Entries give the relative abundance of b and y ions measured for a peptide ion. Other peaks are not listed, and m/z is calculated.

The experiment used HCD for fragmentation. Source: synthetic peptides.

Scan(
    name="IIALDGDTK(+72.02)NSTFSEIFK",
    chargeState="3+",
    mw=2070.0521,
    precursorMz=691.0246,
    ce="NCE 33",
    peak_list={147.113: (81, "y1"), 227.175: (100, "b2"), 294.181: (66, "y2"), 298.213: (65, "b3"), 407.265: (26, "y3"), 526.324: (12, "b5"), 536.308: (18, "y4"), 623.340: (52, "y5"), 698.372: (18, "b7"), 770.408: (74, "y6"), 773.375: (15, "y13 2+"), 871.456: (70, "y7"), 958.488: (50, "y8"), 1072.531: (91, "y9"), 1272.647: (13, "y10")}
)

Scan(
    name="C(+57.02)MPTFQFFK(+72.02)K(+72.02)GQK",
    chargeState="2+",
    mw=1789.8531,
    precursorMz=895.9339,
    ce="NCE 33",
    peak_list={147.113: (61, "y1"), 275.171: (18, "y2"), 332.193: (88, "y3"), 532.309: (93, "y4"), 732.425: (100, "y5"), 750.398: (13, "y11 2+"), 879.493: (86, "y6"), 1026.562: (80, "y7"), 1154.620: (43, "y8"), 1301.689: (39, "y9"), 1402.737: (19, "y10"), 1499.789: (40, "y11")}
)

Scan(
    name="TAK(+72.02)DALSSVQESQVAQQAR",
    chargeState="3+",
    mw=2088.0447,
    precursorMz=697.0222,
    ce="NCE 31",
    peak_list={173.092: (10, "b2"), 175.119: (29, "y1"), 187.108: (8, "b3 2+"), 246.156: (24, "y2"), 251.640: (2, "y4 2+"), 287.159: (3, "y5 2+"), 336.682: (6, "b6 2+"), 373.208: (14, "b3"), 374.215: (24, "y3"), 380.198: (4, "b7 2+"), 423.714: (1, "b8 2+"), 444.238: (1, "y8 2+"), 488.235: (15, "b4"), 502.273: (31, "y4"), 508.760: (1, "y9 2+"), 537.277: (2, "b10 2+"), 559.272: (19, "b5"), 572.789: (1, "y10 2+"), 573.310: (100, "y5"), 601.799: (5, "b11 2+"), 622.323: (3, "y11 2+"), 645.315: (17, "b12 2+"), 672.379: (81, "y6"), 709.355: (1, "y13 2+"), 758.878: (1, "b14 2+"), 759.388: (9, "b7"), 800.437: (36, "y7"), 846.420: (11, "b8"), 887.469: (43, "y8"), 945.489: (3, "b9"), 1016.512: (40, "y9"), 1073.547: (4, "b10"), 1144.571: (22, "y10"), 1202.590: (1, "b11"), 1243.639: (1, "y11"), 1289.622: (1, "b12"), 1417.703: (1, "y13")}
)

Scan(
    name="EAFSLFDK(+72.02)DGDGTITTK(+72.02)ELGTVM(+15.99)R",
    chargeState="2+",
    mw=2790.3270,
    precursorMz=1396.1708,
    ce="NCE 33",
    peak_list={175.119: (100, "y1"), 201.087: (92, "b2"), 322.154: (29, "y2"), 348.155: (80, "b3"), 421.223: (49, "y3"), 548.271: (34, "b5"), 579.292: (87, "y5"), 692.376: (76, "y6"), 821.419: (38, "y7"), 1223.630: (41, "y10")}
)

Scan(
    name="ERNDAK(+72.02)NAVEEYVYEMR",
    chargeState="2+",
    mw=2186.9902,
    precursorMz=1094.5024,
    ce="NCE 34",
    peak_list={175.119: (73, "y1"), 286.151: (16, "b2"), 306.159: (100, "y2"), 435.202: (12, "y3"), 515.221: (89, "b4"), 586.258: (11, "b5"), 598.265: (17, "y4"), 600.286: (11, "b10 2+"), 664.807: (15, "b11 2+"), 697.334: (8, "y5"), 746.339: (12, "b12 2+"), 786.374: (14, "b6"), 860.397: (44, "y6"), 900.417: (10, "b7"), 971.454: (22, "b8"), 989.440: (29, "y7"), 1029.981: (74, "y16 2+"), 1070.522: (24, "b9"), 1118.482: (33, "y8"), 1199.565: (33, "b10"), 1217.551: (30, "y9"), 1288.588: (33, "y10"), 1328.608: (47, "b11"), 1402.631: (40, "y11"), 1491.671: (19, "b12"), 1590.739: (14, "b13"), 1602.747: (16, "y12"), 1673.784: (77, "y13"), 1753.803: (10, "b14"), 1788.811: (8, "y14"), 1882.845: (33, "b15"), 1902.854: (11, "y15")}
)

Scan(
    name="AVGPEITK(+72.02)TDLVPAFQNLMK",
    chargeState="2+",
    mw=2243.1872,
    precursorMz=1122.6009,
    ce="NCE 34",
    peak_list={147.113: (4, "y1"), 171.113: (2, "b2"), 228.134: (4, "b3"), 278.153: (5, "y2"), 325.187: (1, "b4"), 391.237: (4, "y3"), 454.230: (7, "b5"), 505.280: (12, "y4"), 567.314: (4, "b6"), 633.339: (10, "y5"), 668.361: (2, "b7"), 780.407: (11, "y6"), 851.444: (3, "y7"), 868.477: (2, "b8"), 948.497: (100, "y8"), 969.525: (1, "b9"), 1047.566: (13, "y9"), 1049.548: (4, "b19 2+"), 1084.552: (3, "b10"), 1160.650: (7, "y10"), 1197.636: (3, "b11"), 1275.677: (10, "y11"), 1296.705: (1, "b12"), 1376.724: (17, "y12"), 1576.840: (6, "y13"), 1677.888: (10, "y14"), 1790.972: (2, "y15")}
)

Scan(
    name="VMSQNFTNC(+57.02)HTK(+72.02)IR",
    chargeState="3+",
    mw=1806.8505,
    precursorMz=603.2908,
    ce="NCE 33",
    peak_list={175.119: (68, "y1"), 231.116: (70, "b2"), 288.203: (36, "y2"), 318.148: (11, "b3"), 363.716: (9, "y5 2+"), 488.319: (55, "y3"), 560.250: (8, "b5"), 589.367: (100, "y4"), 726.426: (84, "y5"), 854.898: (4, "y13 2+"), 886.456: (5, "y6"), 1000.499: (4, "y7")}
)

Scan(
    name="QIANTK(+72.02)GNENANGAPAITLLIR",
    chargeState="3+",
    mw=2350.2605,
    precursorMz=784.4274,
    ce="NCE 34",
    peak_list={175.119: (31, "y1"), 242.150: (8, "b2"), 288.203: (8, "y2"), 313.187: (7, "b3"), 448.800: (10, "y8 2+"), 615.419: (13, "y5"), 728.503: (11, "y6"), 799.540: (8, "y7"), 896.593: (100, "y8"), 967.630: (4, "y9"), 1024.651: (13, "y10"), 1138.694: (10, "y11"), 1213.581: (3, "b11")}
)

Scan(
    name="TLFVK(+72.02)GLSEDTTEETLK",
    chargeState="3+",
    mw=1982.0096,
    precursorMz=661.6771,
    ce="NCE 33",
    peak_list={147.113: (16, "y1"), 215.139: (64, "b2"), 260.197: (7, "y2"), 331.200: (3, "b5 2+"), 361.245: (13, "y3"), 362.207: (65, "b3"), 411.216: (4, "y7 2+"), 416.252: (11, "b7 2+"), 461.276: (13, "b4"), 490.287: (11, "y4"), 619.330: (15, "y5"), 661.392: (100, "b5"), 718.413: (5, "b6"), 720.377: (27, "y6"), 821.425: (20, "y7"), 831.497: (4, "b7"), 936.452: (29, "y8"), 1065.495: (9, "y9"), 1152.527: (18, "y10"), 1265.611: (3, "y11"), 1322.632: (5, "y12")}
)

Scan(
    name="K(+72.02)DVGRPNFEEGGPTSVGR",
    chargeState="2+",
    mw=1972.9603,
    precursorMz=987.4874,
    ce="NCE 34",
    peak_list={175.119: (17, "y1"), 232.140: (6, "y2"), 316.150: (11, "b2"), 331.209: (4, "y3"), 415.219: (4, "b3"), 616.341: (5, "y6"), 628.341: (10, "b5"), 730.384: (22, "y8"), 829.916: (100, "y16 2+"), 859.427: (12, "y9"), 988.469: (7, "y10"), 1115.548: (6, "b9"), 1135.538: (6, "y11"), 1244.591: (13, "b10"), 1301.612: (5, "b11"), 1346.634: (42, "y13"), 1358.634: (11, "b12"), 1799.856: (3, "b17")}
)

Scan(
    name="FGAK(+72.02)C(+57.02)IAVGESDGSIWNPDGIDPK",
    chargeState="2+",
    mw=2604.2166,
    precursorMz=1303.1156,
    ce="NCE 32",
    peak_list={147.113: (8, "y1"), 205.097: (4, "b2"), 244.166: (100, "y2"), 276.134: (4, "b3"), 359.193: (15, "y3"), 472.277: (3, "y4"), 476.250: (28, "b4"), 529.298: (27, "y5"), 644.325: (8, "y6"), 741.378: (51, "y7"), 749.365: (1, "b6"), 820.402: (1, "b7"), 855.421: (21, "y8"), 893.418: (1, "y17 2+"), 932.930: (1, "b17 2+"), 976.492: (22, "b9"), 1038.970: (1, "b19 2+"), 1041.500: (16, "y9"), 1154.584: (3, "y10"), 1241.616: (1, "y11"), 1298.638: (8, "y12"), 1364.615: (1, "b13"), 1413.664: (3, "y13"), 1500.697: (10, "y14"), 1629.739: (3, "y15"), 1686.761: (17, "y16"), 1785.829: (4, "y17"), 1856.866: (6, "y18"), 1969.950: (1, "y19")}
)

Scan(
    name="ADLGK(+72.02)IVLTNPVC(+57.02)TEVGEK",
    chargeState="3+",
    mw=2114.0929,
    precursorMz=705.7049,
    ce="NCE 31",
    peak_list={147.113: (100, "y1"), 187.071: (7, "b2"), 281.148: (1, "y5 2+"), 333.177: (12, "y3"), 432.245: (12, "y4"), 509.747: (1, "y9 2+"), 549.314: (4, "b10 2+"), 557.293: (18, "b5"), 561.288: (9, "y5"), 597.840: (3, "b11 2+"), 662.336: (6, "y6"), 670.377: (21, "b6"), 673.835: (1, "y12 2+"), 769.445: (21, "b7"), 822.366: (4, "y7"), 921.435: (4, "y8"), 1018.487: (1, "y9"), 1097.620: (1, "b10")}
)